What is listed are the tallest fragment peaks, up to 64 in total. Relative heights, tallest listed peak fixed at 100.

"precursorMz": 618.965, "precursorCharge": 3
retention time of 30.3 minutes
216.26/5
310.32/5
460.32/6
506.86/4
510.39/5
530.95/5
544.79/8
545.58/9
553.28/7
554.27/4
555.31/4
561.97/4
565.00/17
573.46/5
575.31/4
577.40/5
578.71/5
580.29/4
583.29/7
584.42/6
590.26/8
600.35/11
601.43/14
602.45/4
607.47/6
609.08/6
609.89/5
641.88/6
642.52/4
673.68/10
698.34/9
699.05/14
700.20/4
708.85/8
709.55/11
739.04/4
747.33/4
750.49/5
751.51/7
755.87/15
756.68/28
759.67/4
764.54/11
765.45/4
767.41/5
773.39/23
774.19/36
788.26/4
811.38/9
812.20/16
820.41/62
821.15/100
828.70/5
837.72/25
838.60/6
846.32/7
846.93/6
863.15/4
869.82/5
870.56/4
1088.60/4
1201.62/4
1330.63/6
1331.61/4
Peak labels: y13++ (820.41) | b14++ (837.72) | b13++ (773.39) | y12++ (755.87) | b13-H2O++ (764.54) | b11++ (673.68) | y11++ (698.34) | y13-H2O++ (811.38) | y14+++ (590.26) | b12++ (708.85) | b9++ (544.79) | y10++ (641.88) | b10++ (609.08) | b4 (460.32) | y2 (310.32) | y9++ (577.40) | y6 (767.41) | y4 (510.39) | b2 (216.26) | b5 (573.46) | b5-H2O (555.31) | b9 (1088.60)
Ranked matches:
1. SKEDIERMVQEAEKY (99%)
Modified residues: none | Molecular formula: C78H127N21O29S | Theoretical neutral mass: 1853.8829 Da | Share of listed intensity explained: 37% | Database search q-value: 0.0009 | Protein match: Heat shock cognate 71 kDa protein (HSPA8, P11142) | Taxon: Homo sapiens | Order not fixed by the main ion series: R7-V9

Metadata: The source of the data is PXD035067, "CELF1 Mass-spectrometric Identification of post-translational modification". The sample was sourced from Homo sapiens. The study asks how phosphorylation controls the stability of the RNA-binding protein CELF1 during epithelial-to-mesenchymal transition of breast epithelial cells. GFP-tagged CELF1 was expressed in MCF-10A cells treated with TGF-beta and the proteasome inhibitor MG-132, pulled down with GFP-trap, gel-purified and digested separately with trypsin or chymotrypsin to map post-translational modification sites. Recorded for this sample: strain: MCF-10A; material: cells, GFP-CELF1 immunoprecipitate gel band; genotype: overexpression of GFP-tagged wild-type CELF1; extract: chymotrypsin digest. enzyme=chymotrypsin. Which instrument and fragmentation? Orbitrap Fusion Lumos and CID. Low-resolution MS/MS; allow 0.5 m/z on fragment masses.